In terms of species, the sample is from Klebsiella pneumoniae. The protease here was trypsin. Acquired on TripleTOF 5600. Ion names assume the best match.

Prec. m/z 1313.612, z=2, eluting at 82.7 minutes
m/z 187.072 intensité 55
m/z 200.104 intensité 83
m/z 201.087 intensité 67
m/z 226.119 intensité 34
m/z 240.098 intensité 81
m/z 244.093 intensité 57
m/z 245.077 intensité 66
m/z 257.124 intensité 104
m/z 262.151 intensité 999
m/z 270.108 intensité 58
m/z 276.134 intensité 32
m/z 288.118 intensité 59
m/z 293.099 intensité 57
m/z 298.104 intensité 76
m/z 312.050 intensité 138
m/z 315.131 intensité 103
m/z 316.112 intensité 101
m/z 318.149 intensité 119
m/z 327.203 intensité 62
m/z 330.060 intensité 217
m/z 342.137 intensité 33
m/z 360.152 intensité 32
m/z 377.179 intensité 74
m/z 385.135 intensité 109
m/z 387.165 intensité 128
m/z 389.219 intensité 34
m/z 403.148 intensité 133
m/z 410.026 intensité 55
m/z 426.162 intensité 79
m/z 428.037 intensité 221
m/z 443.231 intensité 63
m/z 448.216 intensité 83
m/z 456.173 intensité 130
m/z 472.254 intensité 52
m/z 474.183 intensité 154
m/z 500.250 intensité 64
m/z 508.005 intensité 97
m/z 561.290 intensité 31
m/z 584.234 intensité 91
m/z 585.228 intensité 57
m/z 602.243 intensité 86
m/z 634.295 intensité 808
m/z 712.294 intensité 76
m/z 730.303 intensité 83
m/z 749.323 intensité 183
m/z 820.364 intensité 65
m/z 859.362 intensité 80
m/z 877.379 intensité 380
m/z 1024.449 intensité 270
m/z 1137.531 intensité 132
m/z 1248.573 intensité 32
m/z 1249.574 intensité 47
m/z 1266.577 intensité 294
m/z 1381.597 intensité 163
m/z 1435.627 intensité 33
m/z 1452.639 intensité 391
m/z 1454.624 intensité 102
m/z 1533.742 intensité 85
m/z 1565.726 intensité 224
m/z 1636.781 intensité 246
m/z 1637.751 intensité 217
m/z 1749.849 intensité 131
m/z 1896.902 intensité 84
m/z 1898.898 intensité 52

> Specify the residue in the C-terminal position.
Arginine (R)

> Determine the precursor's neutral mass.
Computed: 2625.209 Da. Method: (m/z − 1.00728) × 2.

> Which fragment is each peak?
262.151,y2
634.295,y5
1452.639,y13
877.379,b8
1266.577,y11
1024.449,y9
1636.781,y15
1565.726,y14
749.323,y6
1381.597,y12
474.183,b5
403.148,b4
1137.531,y10
1749.849,b16
456.173,b5-H2O
385.135,b4-H2O
257.124,QQ internal
315.131,DAQ internal
316.112,AED internal
584.234,b6-H2O
602.243,b6
1896.902,y17
448.216,y4
200.104,AQ internal
730.303,b7
859.362,b8-H2O
298.104,AED-H2O internal
712.294,b7-H2O
377.179,y3
201.087,AE internal
245.077,ED internal
820.364,y7
288.118,b3
270.108,b3-H2O
244.093,GAD internal
187.072,DA internal
1249.574,y11-H2O 13C
389.219,QFL internal
1435.627,y13-NH3
276.134,QF internal
1248.573,y11-H2O
360.152,y3-NH3

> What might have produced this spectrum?
SAEDAQQFLAIADELFGADWADSR
Match confidence: firm, 99%

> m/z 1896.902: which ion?
The ion observed at m/z 1896.902 is y17. It represents the last 17 residues (FLAIADELFGADWADSR), charge 1+.

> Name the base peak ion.
m/z 262.151 = y2; the last 2 residues (SR), charge 1+.